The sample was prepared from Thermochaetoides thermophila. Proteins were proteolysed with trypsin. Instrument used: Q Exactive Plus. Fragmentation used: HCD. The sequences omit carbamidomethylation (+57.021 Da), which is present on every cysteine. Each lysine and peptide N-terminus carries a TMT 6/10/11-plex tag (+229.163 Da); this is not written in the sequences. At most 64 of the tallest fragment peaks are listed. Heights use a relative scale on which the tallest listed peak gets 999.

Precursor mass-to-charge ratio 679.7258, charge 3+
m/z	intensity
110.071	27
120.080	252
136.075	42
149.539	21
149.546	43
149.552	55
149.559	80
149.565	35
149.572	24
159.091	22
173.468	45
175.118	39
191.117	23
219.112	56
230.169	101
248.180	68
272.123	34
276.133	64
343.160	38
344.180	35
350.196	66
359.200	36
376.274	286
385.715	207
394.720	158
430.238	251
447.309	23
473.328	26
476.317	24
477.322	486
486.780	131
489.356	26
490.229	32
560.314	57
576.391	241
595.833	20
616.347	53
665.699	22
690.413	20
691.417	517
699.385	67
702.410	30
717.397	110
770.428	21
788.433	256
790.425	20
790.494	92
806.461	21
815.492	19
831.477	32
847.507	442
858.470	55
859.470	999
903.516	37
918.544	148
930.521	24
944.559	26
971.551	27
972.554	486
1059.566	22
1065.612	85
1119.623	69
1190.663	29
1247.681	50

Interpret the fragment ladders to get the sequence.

Precursor record: m/z 679.7258 | charge 3+ | neutral mass 2036.156 Da.

y fragments, read from the C-terminus, starting with one water and one proton (19.018):
y1 376.274: +357.256 = K(+229.16)
y2 477.322: +101.048 = T
y3 576.391: +99.069 = V
y4 691.417: +115.026 = D
y 847.507: +156.090 = possibly R, or G + V
y 918.544: +71.037 = A
y 1065.612: +147.068 = F
From: last y ion; to: whole peptide (MH+); difference: 971.55 = a gap, left open

Here is the b series, read from the N-terminus and starting from a proton (1.007):
b 616.347: +615.340 = a gap, left open
b 717.397: +101.050 = T
b 788.433: +71.036 = A
b 859.470: +71.037 = A
b 972.554: +113.084 = L/I
b 1119.623: +147.069 = F
b 1190.663: +71.040 = A
b 1247.681: +57.018 = G

From b 1247.681, y 691.417 and the neutral mass: 99.07 = V

The steps fix [615.340]TAALFAGVDVTK, where a mass stands for residues that they leave open. Mass does not tell L from I, so L stands for either.

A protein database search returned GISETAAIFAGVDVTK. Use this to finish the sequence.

[TMT6plex]-GISE accounts for the 615.340 gap (calc. 615.343).
The peptide's calculated mass is 2036.156 Da.

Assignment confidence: 99%
Marked peaks: {"b(7)": 859.470, "y(4)": 691.417, "y(2)": 477.322, "b(8)": 972.554, "y(6)": 847.507, "y(1)": 376.274, "b(6)": 788.433, "F immonium": 120.080, "y(3)": 576.391, "y(7)": 918.544, "b(5)": 717.397, "cleaved tag": 230.169, "y(8)": 1065.612, "b(9)": 1119.623, "b(5)-H2O": 699.385, "int. FAG": 276.133, "int. FA": 219.112, "b(4)": 616.347, "b(11)": 1247.681, "int. AGVD": 343.160, "int. GVD": 272.123, "a(7)": 831.477, "y(12)-H2O²⁺": 702.410, "b(10)": 1190.663, "a(8)": 944.559, "int. FA-CO": 191.117, "b(6)-H2O": 770.428}